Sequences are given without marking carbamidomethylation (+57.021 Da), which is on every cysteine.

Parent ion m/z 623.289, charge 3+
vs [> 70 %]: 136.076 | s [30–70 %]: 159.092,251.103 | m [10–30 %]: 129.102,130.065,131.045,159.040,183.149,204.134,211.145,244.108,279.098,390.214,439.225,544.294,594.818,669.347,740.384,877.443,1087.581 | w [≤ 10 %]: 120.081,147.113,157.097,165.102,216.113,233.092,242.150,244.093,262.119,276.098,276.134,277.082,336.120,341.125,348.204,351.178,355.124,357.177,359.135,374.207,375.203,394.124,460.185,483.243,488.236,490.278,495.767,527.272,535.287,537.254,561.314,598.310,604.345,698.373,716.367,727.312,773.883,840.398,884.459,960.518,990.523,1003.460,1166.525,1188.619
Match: (+43.01)-DYDGWTPLHAAAHWGK (0.99)
Mods: carbamylation on the N-terminus
Share of listed intensity explained: 77%
Bond coverage: 14 of 15
Species: Homo sapiens
Residues whose order the peaks leave open: G4-W5
Fragment assignments: {"y1-H2O": 129.10, "a1": 131.05, "imm Y": 136.08, "y1": 147.11, "b1": 159.04, "imm W": 159.09, "int. PL-CO": 183.15, "y2": 204.13, "int. PL": 211.15, "int. GW-CO": 216.11, "int. GW": 244.11, "int. YD-CO": 251.10, "int. YD": 279.10, "int. YDG": 336.12, "int. PLH": 348.20, "int. HAAA": 351.18, "int. DGW": 359.14, "y3": 390.21, "y8^2+": 439.23, "int. DGWT": 460.19, "int. PLHAA": 490.28, "y9^2+": 495.77, "y4": 527.27, "y10^2+": 544.29, "int. PLHAAA": 561.31, "y11^2+": 594.82, "y5": 598.31, "y6": 669.35, "y13^2+": 716.37, "y7": 740.38, "y14^2+": 773.88, "y8": 877.44, "y9": 990.52, "y10": 1087.58, "y11": 1188.62}

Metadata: The sample analysed here came from Homo sapiens. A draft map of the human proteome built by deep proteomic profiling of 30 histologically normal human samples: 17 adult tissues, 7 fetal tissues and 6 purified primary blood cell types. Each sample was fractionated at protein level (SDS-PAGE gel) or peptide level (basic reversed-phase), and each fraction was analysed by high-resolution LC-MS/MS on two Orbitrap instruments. Recorded for this sample: clinical group: histologically normal; time: adult; material: CD4+ T cells; extract: basic reversed-phase peptide fractionation; method: basic reversed-phase fractionation, LTQ Orbitrap Elite; fraction: 16. Cleaved with trypsin. These are HCD spectra.